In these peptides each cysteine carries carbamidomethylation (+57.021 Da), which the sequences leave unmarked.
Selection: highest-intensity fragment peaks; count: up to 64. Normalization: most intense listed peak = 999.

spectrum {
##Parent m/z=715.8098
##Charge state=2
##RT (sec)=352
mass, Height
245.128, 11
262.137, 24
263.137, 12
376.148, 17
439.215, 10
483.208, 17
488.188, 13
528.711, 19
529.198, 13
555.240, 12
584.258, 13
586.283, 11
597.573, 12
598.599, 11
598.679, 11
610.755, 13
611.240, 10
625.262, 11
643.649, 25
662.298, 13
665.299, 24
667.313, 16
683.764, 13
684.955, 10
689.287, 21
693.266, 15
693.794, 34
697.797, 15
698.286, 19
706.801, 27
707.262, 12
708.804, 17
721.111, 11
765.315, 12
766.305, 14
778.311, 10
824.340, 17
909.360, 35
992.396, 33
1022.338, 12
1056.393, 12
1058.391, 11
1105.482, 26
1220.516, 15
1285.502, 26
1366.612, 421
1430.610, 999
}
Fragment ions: 262.14 [y2] | 665.30 [y11 2+] | 765.32 [b6] | 909.36 [b8] | 1056.39 [b9] | 528.71 [b9 2+] | 992.40 [b9-CH4SO] | 1105.48 [b10-CH4SO] | 1220.52 [b11-CH4SO] | 706.80 [prec-H2O 2+] | 1430.61 [prec]
ID: TYDRDNSGM(ox)IDK, probability 90%
Mods: oxidation on M9; Error: -6.5 ppm; Matched intensity: 57%; Cleavages seen: 5 of 11; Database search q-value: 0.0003; From protein: Programmed cell death protein 6 (PDCD6, A0AAA9T4F5); Location: 206-217; Organism: Bos taurus

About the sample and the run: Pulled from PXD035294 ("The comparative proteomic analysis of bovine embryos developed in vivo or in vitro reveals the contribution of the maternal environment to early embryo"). Species sampled: Bos taurus. The digestion used trypsin. Mass spectrometer: timsTOF.